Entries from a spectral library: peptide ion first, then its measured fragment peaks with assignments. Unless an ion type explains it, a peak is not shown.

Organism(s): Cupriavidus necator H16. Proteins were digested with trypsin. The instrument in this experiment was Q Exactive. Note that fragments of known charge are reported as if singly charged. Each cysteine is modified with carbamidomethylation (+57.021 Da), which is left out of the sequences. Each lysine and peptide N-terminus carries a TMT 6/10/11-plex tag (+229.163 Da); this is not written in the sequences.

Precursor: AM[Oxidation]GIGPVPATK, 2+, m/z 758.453
230.172 999 tag ion
270.146 26 PAT internal
273.214 293 a1+
301.209 645 b1+
376.278 593 y1+
384.248 70 b2-CH4SO+
441.269 149 y7-NH3++
448.245 39 b2+
477.326 133 y2+
505.266 56 b3+
554.352 177 b4-CH4SO+
611.374 172 b5-CH4SO+
627.403 27 y4-H2O+
645.416 739 y4+
675.372 65 b5+
708.426 24 b6-CH4SO+
807.495 197 b7-CH4SO+
841.538 120 y6+
843.498 47 a7+
871.493 72 b7+
898.558 239 y7+
975.588 24 b9-CH4SO+
1011.639 23 y8+
1068.668 93 y9+
1151.701 62 y10-CH4SO+
How sure: almost certain, 99%